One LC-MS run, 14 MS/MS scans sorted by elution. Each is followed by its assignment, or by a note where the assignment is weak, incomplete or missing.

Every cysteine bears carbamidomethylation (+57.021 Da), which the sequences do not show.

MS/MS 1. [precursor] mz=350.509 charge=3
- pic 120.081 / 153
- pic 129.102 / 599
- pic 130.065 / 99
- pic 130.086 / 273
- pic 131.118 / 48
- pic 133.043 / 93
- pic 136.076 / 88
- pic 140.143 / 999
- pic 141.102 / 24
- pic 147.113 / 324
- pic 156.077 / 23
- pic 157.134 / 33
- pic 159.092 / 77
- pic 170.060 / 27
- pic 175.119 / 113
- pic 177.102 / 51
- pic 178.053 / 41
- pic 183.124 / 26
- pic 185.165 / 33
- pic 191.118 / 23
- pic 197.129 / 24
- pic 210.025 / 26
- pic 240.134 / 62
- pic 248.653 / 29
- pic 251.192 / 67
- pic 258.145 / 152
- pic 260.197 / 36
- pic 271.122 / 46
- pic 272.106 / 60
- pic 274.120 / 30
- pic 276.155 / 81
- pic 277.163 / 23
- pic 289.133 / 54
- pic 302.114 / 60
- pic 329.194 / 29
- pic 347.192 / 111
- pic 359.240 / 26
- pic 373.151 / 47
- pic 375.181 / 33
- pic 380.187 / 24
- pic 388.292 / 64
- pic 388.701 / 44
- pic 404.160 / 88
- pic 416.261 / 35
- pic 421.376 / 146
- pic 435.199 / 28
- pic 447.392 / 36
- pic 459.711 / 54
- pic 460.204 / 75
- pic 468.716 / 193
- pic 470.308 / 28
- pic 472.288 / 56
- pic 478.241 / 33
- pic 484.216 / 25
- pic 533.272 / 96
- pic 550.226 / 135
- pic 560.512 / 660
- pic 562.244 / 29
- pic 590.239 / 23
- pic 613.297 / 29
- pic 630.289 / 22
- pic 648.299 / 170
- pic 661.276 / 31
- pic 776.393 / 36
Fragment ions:
147.113  y1
276.155  y2
347.192  y3
533.272  y4
648.299  y5
776.393  y6
388.701  y6++
468.716  y7++
274.120  b2
129.102  y1-H2O
130.086  y1-NH3
258.145  y2-H2O
630.289  y5-H2O
380.187  y6-NH3++
459.711  y7-H2O++
460.204  y7-NH3++
373.151  internal DWA
404.160  internal CKD
590.239  internal CKDW
133.043  C(cam) immonium
159.092  W immonium
ID: LCKDWAEK 99%
Theoretical neutral mass: 1048.5012 Da
Explained intensity: 41%
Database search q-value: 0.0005

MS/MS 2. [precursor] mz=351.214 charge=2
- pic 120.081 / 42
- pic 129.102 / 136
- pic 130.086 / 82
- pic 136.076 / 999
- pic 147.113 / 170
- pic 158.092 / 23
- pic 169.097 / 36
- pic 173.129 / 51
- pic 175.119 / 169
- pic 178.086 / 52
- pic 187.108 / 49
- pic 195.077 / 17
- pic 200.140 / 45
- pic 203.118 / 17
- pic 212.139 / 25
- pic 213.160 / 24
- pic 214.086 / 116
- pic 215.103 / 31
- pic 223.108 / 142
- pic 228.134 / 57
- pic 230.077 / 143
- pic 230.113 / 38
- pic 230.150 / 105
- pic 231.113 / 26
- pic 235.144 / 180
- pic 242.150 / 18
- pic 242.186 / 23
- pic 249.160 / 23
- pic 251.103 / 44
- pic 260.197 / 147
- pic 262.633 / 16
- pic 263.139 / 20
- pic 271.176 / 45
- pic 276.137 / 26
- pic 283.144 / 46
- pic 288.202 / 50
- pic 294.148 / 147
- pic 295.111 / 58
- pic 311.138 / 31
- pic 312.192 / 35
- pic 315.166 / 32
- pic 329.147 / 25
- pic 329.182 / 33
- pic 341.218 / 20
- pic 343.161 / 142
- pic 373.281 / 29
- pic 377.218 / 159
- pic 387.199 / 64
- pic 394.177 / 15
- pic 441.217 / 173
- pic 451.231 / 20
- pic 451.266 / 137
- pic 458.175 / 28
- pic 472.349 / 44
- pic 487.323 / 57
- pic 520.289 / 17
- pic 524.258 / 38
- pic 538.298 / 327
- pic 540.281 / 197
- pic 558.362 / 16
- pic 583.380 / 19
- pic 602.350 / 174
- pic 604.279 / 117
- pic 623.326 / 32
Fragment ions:
147.113  y1
260.197  y2
373.281  y3
472.349  y4
230.077  b3
329.147  b4
129.102  y1-H2O
130.086  y1-NH3
242.186  y2-H2O
311.138  b4-H2O
ID: GDGVILK 45%; else GDGVLLK 45%

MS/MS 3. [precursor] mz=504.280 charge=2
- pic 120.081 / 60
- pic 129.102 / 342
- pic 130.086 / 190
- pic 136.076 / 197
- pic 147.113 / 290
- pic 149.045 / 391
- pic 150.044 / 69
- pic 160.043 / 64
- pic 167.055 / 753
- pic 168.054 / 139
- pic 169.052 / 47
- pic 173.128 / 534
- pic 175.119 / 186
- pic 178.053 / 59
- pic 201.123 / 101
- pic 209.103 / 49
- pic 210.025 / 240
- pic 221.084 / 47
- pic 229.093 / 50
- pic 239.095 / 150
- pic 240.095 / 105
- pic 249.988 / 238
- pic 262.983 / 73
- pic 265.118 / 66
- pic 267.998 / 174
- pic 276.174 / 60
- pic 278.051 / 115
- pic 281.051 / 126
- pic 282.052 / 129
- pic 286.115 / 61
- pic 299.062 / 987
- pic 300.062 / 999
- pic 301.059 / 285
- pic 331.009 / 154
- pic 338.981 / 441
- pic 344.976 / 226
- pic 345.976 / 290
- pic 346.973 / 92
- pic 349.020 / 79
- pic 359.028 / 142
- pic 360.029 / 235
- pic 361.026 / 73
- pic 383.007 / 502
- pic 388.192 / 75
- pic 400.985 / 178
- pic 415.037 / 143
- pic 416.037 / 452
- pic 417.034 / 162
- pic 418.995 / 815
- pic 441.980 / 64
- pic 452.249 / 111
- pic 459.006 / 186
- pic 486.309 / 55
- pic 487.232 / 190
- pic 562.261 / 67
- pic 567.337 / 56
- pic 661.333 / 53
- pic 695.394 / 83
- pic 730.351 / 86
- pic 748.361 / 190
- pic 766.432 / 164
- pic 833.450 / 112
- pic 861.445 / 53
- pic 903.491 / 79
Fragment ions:
147.113  y1
562.261  b4
661.333  b5
748.361  b6
861.445  b7
129.102  y1-H2O
130.086  y1-NH3
730.351  b6-H2O
833.450  a7
120.081  F immonium
ID: REEFVSIK 70%

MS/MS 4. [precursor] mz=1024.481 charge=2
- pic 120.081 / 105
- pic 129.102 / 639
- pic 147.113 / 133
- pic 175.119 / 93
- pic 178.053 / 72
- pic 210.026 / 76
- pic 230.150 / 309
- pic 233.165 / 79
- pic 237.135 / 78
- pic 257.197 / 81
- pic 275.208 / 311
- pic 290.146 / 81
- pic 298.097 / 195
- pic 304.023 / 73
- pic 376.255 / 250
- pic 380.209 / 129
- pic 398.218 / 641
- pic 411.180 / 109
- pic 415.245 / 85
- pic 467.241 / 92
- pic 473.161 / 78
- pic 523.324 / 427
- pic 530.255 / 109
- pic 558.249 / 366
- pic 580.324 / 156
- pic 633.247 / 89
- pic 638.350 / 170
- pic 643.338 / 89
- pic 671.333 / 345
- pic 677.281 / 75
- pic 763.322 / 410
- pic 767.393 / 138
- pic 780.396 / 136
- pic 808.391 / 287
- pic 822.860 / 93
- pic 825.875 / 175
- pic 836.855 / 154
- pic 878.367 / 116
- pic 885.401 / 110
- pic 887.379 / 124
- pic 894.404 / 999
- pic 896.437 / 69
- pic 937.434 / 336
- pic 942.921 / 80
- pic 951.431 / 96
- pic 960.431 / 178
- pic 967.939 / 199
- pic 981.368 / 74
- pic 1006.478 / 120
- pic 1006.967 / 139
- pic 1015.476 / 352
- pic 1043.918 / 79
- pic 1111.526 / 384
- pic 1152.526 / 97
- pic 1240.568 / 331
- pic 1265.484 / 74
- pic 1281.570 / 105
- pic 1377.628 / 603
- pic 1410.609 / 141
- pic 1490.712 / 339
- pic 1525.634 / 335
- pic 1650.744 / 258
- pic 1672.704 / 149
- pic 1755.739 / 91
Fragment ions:
147.113  y1
275.208  y2
376.255  y3
523.324  y4
638.350  y5
767.393  y6
896.437  y7
1111.526  y9
1240.568  y10
1377.628  y11
1490.712  y12
1650.744  y13
825.875  y13++
894.404  y14++
967.939  y15++
398.218  b3
558.249  b4
671.333  b5
808.391  b6
937.434  b7
1152.526  b9
1281.570  b10
1410.609  b11
1525.634  b12
763.322  b12++
1672.704  b13
836.855  b13++
887.379  b14++
951.431  b15++
129.102  y1-H2O
257.197  y2-H2O
1006.478  y8-H2O
885.401  y14-H2O++
380.209  b3-H2O
1755.739  b14-H2O
878.367  b14-H2O++
942.921  b15-NH3++
233.165  a2
530.255  a4
643.338  a5
780.396  a6
1015.476  p-H2O++
230.150  internal TK
298.097  internal HC
411.180  internal HCL
120.081  F immonium
ID: LFHCLHESQEEDFTKK 99%
Theoretical neutral mass: 2046.9469 Da
Explained intensity: 87%
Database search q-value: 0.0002

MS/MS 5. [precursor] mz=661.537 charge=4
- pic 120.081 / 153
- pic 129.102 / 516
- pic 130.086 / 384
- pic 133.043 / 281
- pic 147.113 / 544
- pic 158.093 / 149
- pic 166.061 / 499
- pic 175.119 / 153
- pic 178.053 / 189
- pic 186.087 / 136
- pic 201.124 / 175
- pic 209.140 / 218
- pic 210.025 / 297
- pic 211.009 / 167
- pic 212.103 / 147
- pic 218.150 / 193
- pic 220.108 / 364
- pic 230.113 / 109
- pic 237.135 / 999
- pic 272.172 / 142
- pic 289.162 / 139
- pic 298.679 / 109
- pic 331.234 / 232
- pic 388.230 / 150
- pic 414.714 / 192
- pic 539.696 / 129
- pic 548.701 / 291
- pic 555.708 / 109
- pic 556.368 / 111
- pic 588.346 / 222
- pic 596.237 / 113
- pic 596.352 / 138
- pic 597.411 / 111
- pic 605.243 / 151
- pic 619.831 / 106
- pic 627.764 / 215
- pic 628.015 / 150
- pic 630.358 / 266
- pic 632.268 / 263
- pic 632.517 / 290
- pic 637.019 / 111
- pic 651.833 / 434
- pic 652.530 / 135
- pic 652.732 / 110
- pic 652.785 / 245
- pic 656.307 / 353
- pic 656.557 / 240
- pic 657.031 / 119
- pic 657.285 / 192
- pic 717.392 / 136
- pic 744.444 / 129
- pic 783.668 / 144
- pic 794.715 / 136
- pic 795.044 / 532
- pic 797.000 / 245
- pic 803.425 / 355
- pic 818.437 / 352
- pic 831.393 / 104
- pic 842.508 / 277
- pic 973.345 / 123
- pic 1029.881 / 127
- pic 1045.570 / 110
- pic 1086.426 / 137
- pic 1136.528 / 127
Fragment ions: none
ID: not identified

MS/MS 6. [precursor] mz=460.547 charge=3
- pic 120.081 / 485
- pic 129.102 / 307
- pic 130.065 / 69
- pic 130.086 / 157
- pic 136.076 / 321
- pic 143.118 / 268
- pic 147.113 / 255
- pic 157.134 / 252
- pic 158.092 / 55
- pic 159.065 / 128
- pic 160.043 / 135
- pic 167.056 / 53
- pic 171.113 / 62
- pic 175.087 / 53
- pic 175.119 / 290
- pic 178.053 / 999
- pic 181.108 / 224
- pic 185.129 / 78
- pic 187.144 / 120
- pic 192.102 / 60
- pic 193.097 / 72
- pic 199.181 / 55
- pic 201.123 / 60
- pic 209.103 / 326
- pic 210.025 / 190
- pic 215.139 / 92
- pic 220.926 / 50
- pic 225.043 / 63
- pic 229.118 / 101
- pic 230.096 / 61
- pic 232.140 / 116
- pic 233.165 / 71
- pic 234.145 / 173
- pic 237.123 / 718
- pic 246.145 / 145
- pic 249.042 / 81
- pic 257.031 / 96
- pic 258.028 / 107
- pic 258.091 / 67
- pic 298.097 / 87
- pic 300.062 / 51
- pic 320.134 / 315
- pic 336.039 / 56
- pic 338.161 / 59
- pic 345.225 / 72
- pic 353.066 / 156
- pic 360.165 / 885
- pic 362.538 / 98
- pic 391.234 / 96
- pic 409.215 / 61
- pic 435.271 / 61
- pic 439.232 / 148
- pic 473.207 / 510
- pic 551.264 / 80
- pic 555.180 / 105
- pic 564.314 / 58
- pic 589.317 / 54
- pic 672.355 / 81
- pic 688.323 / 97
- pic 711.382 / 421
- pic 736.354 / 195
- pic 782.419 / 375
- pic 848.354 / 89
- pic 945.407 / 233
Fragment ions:
147.113  y1
391.234  y3
551.264  y4
688.323  y5
848.354  y6
945.407  y7
473.207  y7++
129.102  y1-H2O
130.086  y1-NH3
237.123  a2
555.180  internal PCHC
120.081  F immonium
136.076  Y immonium
ID: TYGLPCHCPFK 99%
Theoretical neutral mass: 1378.6162 Da
Explained intensity: 30%
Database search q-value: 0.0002
Likely co-fragmented peptide: HAFEIFR/2 at m/z 460.24, with y1 175.119, b2 209.103, y3 435.271, y4 564.314, y5 711.382, y6 782.419

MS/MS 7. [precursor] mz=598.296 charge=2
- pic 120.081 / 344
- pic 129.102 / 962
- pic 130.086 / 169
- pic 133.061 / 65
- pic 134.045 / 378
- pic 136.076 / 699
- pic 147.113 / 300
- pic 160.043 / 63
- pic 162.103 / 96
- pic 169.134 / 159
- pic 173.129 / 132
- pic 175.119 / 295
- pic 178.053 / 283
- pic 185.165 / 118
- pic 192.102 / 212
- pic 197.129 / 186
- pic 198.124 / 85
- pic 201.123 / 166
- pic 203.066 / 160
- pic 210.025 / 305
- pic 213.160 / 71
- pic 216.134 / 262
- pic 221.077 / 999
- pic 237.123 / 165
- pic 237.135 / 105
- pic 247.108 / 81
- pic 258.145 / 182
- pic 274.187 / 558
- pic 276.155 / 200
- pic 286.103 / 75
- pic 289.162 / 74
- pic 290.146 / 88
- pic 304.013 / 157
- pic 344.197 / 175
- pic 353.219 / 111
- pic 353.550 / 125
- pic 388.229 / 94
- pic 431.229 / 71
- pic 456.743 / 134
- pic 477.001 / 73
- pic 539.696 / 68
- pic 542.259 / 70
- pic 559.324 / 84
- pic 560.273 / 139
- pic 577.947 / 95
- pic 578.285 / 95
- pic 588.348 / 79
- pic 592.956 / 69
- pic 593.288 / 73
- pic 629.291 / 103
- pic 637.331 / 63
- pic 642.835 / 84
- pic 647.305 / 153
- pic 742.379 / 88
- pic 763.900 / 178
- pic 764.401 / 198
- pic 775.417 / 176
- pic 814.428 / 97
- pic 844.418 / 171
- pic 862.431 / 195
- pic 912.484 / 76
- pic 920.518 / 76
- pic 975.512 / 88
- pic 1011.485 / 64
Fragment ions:
134.045  y1
221.077  y2
216.134  b2
559.324  b5
862.431  b8
975.512  b9
203.066  y2-H2O
198.124  b2-H2O
844.418  b8-H2O
344.197  internal PVF
431.229  internal PVFS
560.273  internal PVFSE
647.305  internal PVFSES
120.081  F immonium
ID: SKPVFSESLSD 85%
Theoretical neutral mass: 1194.5768 Da
Explained intensity: 29%
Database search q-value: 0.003

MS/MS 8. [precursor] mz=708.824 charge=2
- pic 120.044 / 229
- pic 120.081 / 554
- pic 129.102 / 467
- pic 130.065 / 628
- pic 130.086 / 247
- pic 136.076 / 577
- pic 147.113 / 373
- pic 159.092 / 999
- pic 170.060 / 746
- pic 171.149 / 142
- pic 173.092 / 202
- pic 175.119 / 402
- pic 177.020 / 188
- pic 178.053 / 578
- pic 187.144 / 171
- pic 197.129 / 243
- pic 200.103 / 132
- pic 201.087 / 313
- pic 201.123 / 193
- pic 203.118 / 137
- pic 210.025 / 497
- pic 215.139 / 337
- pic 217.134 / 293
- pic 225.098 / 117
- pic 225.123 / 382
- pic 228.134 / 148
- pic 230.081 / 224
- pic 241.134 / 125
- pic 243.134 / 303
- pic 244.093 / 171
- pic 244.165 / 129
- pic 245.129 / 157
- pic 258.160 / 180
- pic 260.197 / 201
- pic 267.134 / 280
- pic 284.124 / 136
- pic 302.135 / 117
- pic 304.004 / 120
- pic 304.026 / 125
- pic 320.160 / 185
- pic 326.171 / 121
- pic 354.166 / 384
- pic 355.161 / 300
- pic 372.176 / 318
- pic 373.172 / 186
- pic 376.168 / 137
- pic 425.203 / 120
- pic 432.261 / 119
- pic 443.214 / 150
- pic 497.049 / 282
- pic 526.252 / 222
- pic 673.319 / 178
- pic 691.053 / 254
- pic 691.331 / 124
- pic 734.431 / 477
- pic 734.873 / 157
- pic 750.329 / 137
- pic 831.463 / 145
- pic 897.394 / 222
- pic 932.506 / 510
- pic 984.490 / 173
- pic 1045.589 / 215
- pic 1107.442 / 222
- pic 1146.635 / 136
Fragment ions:
147.113  y1
244.165  y2
750.329  y6
897.394  y7
244.093  b2
129.102  y1-H2O
130.086  y1-NH3
120.081  F immonium
136.076  Y immonium
ID: ENYLFVCSCPK 40%
Likely co-fragmented peptide: GDVTITNDGATILK/2 at m/z 709.38, with y2 260.197, b4 373.172, y8 831.463, y9 932.506, y10 1045.589, y11 1146.635

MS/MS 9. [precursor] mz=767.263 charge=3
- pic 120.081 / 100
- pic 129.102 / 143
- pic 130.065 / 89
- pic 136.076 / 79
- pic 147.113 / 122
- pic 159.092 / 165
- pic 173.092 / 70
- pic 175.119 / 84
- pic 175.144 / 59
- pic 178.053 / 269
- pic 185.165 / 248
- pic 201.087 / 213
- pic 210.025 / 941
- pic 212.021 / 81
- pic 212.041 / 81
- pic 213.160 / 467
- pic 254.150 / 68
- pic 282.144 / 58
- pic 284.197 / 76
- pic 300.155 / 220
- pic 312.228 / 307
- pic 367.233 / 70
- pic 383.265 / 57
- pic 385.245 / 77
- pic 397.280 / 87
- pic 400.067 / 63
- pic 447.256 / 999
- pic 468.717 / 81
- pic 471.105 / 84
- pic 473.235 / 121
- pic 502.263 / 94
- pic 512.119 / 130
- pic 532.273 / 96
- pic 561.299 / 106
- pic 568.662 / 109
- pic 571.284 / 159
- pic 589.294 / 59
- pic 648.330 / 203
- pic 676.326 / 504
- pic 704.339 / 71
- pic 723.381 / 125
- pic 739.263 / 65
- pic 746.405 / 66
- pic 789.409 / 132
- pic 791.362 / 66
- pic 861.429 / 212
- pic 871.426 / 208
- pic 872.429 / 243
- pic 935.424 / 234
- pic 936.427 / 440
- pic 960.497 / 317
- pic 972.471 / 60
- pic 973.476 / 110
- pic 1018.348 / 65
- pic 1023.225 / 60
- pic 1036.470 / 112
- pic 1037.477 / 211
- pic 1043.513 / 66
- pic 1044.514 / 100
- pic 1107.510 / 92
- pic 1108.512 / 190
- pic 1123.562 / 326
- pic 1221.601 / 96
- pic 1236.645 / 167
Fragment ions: none
ID: unidentified

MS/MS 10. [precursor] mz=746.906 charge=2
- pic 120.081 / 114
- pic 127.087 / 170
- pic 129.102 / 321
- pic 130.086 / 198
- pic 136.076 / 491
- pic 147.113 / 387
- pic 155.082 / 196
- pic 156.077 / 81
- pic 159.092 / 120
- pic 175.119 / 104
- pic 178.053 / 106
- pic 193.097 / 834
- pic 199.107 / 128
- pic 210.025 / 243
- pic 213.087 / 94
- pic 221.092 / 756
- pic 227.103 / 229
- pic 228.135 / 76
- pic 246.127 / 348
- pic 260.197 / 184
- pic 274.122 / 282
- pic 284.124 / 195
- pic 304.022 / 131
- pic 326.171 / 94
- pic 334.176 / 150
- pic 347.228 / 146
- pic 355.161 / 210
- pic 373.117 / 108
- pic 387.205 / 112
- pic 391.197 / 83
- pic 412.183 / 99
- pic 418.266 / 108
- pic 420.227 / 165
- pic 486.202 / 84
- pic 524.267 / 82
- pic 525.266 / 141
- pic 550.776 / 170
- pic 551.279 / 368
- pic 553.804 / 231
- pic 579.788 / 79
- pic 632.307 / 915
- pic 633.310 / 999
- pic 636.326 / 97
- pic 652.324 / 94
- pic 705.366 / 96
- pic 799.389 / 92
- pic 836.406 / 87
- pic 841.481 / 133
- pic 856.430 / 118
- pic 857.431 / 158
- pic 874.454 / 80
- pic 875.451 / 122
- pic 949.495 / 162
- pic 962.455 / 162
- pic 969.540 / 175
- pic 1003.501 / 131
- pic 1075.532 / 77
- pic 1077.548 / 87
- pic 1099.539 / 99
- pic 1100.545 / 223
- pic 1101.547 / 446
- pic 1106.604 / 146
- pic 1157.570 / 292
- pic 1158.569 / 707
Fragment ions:
147.113  y1
260.197  y2
347.228  y3
418.266  y4
841.481  y7
969.540  y8
1106.604  y9
553.804  y9++
274.122  b2
387.205  b3
524.267  b4
652.324  b5
799.389  b6
962.455  b7
1075.532  b8
129.102  y1-H2O
130.086  y1-NH3
391.197  b6-H2O++
246.127  a2
120.081  F immonium
136.076  Y immonium
ID: CLLHQFYLASLK 99%
Theoretical neutral mass: 1491.7908 Da
Explained intensity: 28%
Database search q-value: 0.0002
Likely co-fragmented peptide: GYLGPEQLPDCLK/2 at m/z 745.37, with b2 221.092, b3 334.176, y3 420.227, y5 632.307, y9 1099.539

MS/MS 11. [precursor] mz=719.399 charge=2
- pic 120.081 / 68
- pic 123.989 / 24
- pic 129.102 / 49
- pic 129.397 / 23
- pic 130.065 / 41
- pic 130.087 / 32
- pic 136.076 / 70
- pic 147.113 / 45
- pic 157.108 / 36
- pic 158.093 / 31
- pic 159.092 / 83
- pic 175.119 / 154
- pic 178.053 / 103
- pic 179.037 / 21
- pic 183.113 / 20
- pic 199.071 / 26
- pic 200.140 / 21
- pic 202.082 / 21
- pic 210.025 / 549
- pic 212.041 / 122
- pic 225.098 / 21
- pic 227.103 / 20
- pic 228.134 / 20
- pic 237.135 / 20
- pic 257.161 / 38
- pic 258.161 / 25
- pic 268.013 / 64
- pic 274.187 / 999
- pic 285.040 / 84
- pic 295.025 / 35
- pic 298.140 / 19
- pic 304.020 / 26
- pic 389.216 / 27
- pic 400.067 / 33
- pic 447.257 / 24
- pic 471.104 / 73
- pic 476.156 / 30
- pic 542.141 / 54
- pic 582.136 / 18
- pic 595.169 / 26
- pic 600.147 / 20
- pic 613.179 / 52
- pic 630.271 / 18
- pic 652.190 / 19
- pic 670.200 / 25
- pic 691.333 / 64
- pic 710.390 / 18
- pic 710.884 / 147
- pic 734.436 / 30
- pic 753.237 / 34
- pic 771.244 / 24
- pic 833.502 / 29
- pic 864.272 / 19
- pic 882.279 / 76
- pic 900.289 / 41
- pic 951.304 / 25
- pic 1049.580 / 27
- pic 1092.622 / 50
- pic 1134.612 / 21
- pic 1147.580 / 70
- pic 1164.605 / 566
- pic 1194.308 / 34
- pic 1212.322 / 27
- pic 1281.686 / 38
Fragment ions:
175.119  y1
274.187  y2
389.216  y3
1134.612  y10
1281.686  y11
734.436  b6
833.502  b7
1049.580  b9
1164.605  b10
157.108  y1-H2O
158.093  y1-NH3
257.161  y2-NH3
1147.580  b10-NH3
710.390  p-H2O++
710.884  p-NH3++
120.081  F immonium
ID: RFLFGLVSEDVR 99%
Theoretical neutral mass: 1436.7776 Da
Explained intensity: 49%
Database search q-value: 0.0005

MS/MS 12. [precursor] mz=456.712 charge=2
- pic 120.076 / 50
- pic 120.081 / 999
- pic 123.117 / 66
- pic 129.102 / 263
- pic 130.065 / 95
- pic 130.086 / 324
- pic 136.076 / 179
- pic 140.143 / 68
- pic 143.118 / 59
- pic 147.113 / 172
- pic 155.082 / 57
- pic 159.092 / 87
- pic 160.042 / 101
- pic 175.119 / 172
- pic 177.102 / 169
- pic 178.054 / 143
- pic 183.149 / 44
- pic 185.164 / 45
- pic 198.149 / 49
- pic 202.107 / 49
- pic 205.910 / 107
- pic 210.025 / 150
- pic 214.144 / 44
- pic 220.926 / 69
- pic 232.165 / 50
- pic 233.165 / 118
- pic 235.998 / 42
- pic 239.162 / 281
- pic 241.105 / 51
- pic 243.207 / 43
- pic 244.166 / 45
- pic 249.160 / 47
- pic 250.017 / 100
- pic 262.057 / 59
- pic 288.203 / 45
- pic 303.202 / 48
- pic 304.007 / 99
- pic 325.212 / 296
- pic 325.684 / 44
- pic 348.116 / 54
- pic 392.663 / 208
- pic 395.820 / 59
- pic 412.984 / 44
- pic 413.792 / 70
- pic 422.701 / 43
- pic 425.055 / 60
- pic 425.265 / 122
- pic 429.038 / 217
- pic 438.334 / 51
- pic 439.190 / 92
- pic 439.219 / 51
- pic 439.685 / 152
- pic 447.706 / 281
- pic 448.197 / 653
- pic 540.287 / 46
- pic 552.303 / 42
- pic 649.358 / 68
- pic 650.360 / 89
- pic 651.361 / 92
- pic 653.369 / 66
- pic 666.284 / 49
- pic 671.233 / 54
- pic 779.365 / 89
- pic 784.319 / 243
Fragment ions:
147.113  y1
784.319  y6
392.663  y6++
129.102  y1-H2O
130.086  y1-NH3
447.706  p-H2O++
448.197  p-NH3++
ID: KDM(ox)M(ox)DIK 75%

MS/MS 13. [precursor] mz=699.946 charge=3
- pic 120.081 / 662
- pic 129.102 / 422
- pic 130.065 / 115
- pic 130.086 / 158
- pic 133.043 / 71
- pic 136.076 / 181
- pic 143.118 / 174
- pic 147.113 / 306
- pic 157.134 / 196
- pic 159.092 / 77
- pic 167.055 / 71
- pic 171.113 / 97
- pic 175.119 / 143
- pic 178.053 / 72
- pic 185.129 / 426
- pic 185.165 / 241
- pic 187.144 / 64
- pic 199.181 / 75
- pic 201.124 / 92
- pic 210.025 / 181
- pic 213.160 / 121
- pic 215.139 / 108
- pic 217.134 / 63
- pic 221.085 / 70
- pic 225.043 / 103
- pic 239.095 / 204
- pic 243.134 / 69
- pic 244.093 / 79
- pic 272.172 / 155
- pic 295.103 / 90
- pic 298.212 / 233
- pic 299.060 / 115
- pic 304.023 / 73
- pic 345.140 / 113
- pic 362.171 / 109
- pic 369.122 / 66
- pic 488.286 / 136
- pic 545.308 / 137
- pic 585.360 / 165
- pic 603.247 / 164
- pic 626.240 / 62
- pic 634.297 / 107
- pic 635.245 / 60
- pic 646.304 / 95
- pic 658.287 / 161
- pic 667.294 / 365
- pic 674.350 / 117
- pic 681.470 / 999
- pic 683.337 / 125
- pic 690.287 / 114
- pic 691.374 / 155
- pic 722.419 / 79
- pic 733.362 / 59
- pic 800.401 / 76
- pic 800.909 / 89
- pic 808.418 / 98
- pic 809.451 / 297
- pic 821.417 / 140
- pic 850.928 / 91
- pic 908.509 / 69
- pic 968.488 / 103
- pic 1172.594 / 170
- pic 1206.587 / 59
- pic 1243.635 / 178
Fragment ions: none
ID: unidentified

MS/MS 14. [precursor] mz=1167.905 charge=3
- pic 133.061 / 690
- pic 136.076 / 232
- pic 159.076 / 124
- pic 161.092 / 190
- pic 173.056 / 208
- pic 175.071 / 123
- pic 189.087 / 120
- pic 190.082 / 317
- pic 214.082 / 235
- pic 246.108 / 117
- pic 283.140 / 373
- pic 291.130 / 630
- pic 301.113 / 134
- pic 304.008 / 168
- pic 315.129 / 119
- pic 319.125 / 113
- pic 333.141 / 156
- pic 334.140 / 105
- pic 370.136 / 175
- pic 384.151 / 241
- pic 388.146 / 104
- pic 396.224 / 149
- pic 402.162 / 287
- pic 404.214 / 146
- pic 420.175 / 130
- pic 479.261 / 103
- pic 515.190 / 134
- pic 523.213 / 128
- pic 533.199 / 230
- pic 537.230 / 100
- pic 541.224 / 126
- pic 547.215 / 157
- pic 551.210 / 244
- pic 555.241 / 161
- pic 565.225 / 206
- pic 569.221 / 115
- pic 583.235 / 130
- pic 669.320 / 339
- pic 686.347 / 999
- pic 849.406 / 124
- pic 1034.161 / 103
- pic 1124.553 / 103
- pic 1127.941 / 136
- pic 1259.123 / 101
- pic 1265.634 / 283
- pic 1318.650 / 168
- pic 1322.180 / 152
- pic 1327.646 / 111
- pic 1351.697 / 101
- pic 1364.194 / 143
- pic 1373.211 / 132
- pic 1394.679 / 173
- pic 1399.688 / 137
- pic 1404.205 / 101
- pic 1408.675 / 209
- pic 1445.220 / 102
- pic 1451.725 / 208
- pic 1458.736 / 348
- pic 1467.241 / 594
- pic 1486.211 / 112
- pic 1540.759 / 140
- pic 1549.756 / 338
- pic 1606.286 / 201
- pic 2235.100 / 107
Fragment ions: none
ID: no confident match

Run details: The specimen is from Homo sapiens. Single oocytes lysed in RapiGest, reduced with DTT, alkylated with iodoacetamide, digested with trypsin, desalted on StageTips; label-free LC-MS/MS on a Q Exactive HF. Sample conditions: material: oocyte (single cell); time: metaphase II; treatment: in vitro maturation. Peptides were produced with trypsin as the protease. For these measurements the instrument was Q Exactive HF and fragmentation was done by HCD.